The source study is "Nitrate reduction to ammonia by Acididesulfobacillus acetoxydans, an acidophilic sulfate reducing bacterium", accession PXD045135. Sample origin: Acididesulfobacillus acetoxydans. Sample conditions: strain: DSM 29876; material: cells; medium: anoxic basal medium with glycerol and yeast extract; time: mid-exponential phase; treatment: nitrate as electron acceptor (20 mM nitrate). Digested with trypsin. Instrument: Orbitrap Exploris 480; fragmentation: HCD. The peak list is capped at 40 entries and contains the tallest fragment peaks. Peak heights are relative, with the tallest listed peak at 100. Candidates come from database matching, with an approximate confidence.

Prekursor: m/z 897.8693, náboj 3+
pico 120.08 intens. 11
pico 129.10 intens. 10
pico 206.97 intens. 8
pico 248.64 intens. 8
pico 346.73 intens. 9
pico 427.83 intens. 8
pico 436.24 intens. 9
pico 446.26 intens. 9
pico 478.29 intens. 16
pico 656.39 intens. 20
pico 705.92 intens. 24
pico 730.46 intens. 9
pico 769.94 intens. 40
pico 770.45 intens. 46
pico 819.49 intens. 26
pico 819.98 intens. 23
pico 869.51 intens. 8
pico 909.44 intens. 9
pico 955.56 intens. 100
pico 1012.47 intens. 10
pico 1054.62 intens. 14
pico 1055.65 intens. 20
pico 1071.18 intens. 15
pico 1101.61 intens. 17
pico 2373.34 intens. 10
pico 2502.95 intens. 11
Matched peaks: [(730.46, "y6"), (955.56, "y9"), (478.29, "y9²⁺"), (1054.62, "y10"), (1071.18, "y20²⁺"), (436.24, "b4"), (1101.61, "b10"), (656.39, "b12²⁺"), (705.92, "b13²⁺"), (769.94, "b14²⁺"), (819.49, "b15²⁺"), (770.45, "y7-NH3")]
Ranked matches:
#1 ANHLDPARLLPLVQVVPAGITEIVR (fairly high, 90%)
Molecular formula: C122H207N35O33
Theoretical neutral mass: 2690.5596 Da
From protein: DsrE/DsrF-like family (DEACI_1552, A0A8S0W884)
Taxon: Acididesulfobacillus acetoxydans
Precursor neutral mass: 2690.586 Da